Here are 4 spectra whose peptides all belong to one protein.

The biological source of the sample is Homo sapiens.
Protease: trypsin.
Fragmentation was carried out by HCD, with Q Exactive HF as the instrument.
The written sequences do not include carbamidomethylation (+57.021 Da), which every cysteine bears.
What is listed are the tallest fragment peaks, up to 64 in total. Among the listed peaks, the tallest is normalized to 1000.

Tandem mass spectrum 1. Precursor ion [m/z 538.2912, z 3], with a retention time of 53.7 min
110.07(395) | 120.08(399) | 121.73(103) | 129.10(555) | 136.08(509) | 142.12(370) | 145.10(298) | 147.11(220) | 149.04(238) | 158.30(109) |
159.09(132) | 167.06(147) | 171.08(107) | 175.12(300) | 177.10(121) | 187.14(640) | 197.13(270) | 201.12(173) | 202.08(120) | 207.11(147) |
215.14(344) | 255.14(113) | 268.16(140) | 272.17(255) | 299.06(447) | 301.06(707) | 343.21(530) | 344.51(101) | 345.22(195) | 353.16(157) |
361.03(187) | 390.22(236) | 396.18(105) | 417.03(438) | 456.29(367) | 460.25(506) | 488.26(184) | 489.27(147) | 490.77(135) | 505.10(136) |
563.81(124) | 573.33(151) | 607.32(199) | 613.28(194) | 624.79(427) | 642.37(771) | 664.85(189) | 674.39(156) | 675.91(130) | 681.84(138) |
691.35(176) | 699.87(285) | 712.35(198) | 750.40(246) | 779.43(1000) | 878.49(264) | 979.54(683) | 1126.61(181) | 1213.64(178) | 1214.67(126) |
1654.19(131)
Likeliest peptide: ITANSFTVHWIAPR
P(correct): 0.99
Explained peaks: 110.07 imm H, 120.08 imm F, 159.09 imm W, 175.12 y1, 187.14 a2, 197.13 b2-18, 215.14 b2, 255.14 y2-17, 268.16 b3-18, 272.17 y2, 343.21 y3, 390.22 y6(2+), 456.29 y4, 563.81 y9(2+), 607.32 y10(2+), 642.37 y5, 691.35 y12-17(2+), 699.87 y12(2+), 750.40 y13(2+), 779.43 y6, 878.49 y7, 979.54 y8, 1126.61 y9, 1213.64 y10

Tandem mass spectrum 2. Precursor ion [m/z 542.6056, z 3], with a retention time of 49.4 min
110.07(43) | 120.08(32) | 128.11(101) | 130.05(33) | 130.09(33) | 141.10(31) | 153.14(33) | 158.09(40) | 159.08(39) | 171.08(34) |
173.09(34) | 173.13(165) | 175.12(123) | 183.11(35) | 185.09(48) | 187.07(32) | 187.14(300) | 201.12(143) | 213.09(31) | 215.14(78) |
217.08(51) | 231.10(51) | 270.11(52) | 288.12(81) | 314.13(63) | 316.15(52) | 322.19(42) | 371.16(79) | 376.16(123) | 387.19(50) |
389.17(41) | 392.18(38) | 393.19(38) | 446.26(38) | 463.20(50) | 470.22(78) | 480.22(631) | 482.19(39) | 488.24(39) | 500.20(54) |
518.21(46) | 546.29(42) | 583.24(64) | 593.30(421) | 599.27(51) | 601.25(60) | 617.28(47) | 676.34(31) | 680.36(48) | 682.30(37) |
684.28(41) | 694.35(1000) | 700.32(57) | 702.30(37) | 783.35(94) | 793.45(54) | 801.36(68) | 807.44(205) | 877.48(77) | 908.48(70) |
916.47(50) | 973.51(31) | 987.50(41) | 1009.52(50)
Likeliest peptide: VTDATETTITISW[Dioxidation]R
P(correct): 0.90
Explained peaks: 158.09 y1-17, 159.08 internal-DA-28, 173.09 internal-AT, 173.13 a2, 175.12 y1, 183.11 b2-18, 187.07 internal-DA, 187.14 internal-TI-28, 201.12 b2, 213.09 internal-TE-18, 215.14 internal-TI, 217.08 internal-TD, 231.10 internal-TE, 270.11 internal-TDA-18, 288.12 internal-TDA, 316.15 b3, 376.16 y2-17, 387.19 b4, 389.17 internal-TDAT, 393.19 y2, 463.20 y3-17, 470.22 b5-18, 480.22 y3, 488.24 b5, 593.30 y4, 599.27 b6-18, 617.28 b6, 676.34 y5-18, 694.35 y5, 700.32 b7-18, 801.36 b8-18, 807.44 y6, 908.48 y7, 1009.52 y8

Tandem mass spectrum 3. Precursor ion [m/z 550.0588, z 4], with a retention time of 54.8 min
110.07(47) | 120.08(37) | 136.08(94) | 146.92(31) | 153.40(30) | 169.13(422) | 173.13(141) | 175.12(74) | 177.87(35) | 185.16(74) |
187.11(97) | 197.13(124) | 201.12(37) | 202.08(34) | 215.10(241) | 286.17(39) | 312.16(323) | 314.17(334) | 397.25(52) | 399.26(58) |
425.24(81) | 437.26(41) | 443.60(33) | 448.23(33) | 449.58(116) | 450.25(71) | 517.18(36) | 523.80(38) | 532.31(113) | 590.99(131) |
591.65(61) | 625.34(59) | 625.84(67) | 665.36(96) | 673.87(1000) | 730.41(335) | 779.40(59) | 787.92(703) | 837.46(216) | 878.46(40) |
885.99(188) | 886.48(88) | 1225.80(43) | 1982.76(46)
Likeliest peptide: VDVIPVN[Deamidated]LPGEHGQRLPISR
P(correct): 0.99
Explained peaks: 110.07 imm H, 169.13 internal-PV-28, 173.13 internal-IS-28, 175.12 y1, 187.11 a2, 197.13 internal-PV, 201.12 internal-IS, 215.10 b2, 286.17 a3, 312.16 internal-PVN[Deamidated], 314.17 b3, 425.24 internal-DVIP, 449.58 y12(3+), 523.80 y9-17(2+), 532.31 y9(2+), 590.99 y16(3+), 625.34 y11(2+), 625.84 y11(2+) 13C, 665.36 y12-17(2+), 673.87 y12(2+), 730.41 y13(2+), 787.92 y14(2+), 837.46 y15(2+), 885.99 y16(2+)

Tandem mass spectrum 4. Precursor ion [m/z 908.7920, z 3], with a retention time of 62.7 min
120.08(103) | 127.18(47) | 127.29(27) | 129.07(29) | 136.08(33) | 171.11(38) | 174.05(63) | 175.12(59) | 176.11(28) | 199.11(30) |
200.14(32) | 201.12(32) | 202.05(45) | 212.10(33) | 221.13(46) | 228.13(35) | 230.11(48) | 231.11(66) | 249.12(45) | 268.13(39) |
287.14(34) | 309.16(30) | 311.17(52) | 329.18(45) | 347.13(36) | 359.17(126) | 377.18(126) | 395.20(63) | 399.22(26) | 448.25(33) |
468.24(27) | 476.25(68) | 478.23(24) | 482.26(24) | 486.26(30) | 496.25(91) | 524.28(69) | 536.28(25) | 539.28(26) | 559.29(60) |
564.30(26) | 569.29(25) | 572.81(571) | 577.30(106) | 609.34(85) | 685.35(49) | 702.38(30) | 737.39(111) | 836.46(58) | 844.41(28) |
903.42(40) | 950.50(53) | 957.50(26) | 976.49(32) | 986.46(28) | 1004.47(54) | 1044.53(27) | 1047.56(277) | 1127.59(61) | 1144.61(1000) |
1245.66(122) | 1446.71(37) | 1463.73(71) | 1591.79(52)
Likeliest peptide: FTQVTPTSLSAQW[Dioxidation]TPPNVQLTGYR
P(correct): 0.90
Explained peaks: 120.08 imm F, 136.08 imm Y, 171.11 internal-TP-28, 175.12 y1, 199.11 internal-TP, 200.14 internal-QV-28, 201.12 internal-VT, 212.10 internal-PN, 221.13 a2, 228.13 internal-QV, 230.11 internal-TQ, 231.11 b2-18, 249.12 b2, 287.14 internal-SAQ, 309.16 internal-PPN, 311.17 internal-PNV, 329.18 internal-TQV, 347.13 internal-QW[Dioxidation], 359.17 b3-18, 377.18 b3, 395.20 y3, 399.22 internal-VTPT, 448.25 a4, 476.25 b4, 486.26 internal-PTSLS, 496.25 y4, 524.28 y9(2+), 536.28 internal-PPNVQ, 559.29 b5-18, 564.30 y10-17(2+), 572.81 y10(2+), 577.30 b5, 609.34 y5, 737.39 y6, 836.46 y7, 950.50 y8, 957.50 b9-18, 1044.53 b10-18, 1047.56 y9, 1127.59 y10-17, 1144.61 y10, 1245.66 y11, 1446.71 y12-17, 1463.73 y12, 1591.79 y13

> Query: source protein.
Fibronectin (FN1, P02751).